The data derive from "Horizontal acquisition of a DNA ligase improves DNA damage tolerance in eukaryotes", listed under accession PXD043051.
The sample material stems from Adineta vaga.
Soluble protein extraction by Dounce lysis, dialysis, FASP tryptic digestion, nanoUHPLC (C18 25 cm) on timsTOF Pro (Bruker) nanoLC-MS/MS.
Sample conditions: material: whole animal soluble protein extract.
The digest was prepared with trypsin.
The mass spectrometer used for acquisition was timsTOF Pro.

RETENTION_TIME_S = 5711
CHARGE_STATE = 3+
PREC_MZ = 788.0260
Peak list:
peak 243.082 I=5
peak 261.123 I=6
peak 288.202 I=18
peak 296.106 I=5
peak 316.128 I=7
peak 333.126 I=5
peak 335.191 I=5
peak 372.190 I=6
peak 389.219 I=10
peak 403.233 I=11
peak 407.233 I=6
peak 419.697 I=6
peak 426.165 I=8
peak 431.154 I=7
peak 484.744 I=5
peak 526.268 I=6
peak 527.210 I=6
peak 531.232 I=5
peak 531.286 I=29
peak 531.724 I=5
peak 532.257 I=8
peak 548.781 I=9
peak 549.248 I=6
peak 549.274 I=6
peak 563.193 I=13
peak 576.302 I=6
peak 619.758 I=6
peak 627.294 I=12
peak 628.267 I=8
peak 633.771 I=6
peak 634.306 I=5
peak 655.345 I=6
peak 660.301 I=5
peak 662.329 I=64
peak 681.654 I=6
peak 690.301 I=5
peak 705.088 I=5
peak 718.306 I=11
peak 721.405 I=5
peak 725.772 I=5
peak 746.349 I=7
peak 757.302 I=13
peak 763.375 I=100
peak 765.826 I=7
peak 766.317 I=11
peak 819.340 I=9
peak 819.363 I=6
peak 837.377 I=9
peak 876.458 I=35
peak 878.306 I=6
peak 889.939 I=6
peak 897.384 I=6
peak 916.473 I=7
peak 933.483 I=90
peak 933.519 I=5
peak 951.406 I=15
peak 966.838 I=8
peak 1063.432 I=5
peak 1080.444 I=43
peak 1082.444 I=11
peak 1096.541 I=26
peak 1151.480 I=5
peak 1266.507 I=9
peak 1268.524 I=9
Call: QLFC[Carbamidomethyl]WTDEWYGLTMQDIR
Reliability: 0.99
Chemical formula: C107H152N26O31S2
Calculated mass: 2361.0558 Da
Backbone bonds with an ion: 12 of 17
Precursor neutral mass: 2361.056 Da
Order not shown by the fragments: Q1-F3, W5-D7, I17-R18
Marked peaks: 763.375 y6+, 933.483 y8+, 662.329 y5+, 1080.444 b8+, 876.458 y7+, 531.286 y4+, 1096.541 y9+, 288.202 y2+, 951.406 b7+, 563.193 int. C[Carbamidomethyl]WTD, 403.233 y3+, 718.306 b5-NH3+, 389.219 b3+, 819.340 b6-NH3+, 548.781 y9++, 1266.507 b9+, 316.128 int. EW, 746.349 y6-NH3+, 431.154 int. DEW, 549.248 b4+, 372.190 b3-NH3+, 531.232 b4-H2O+, 1063.432 b8-NH3+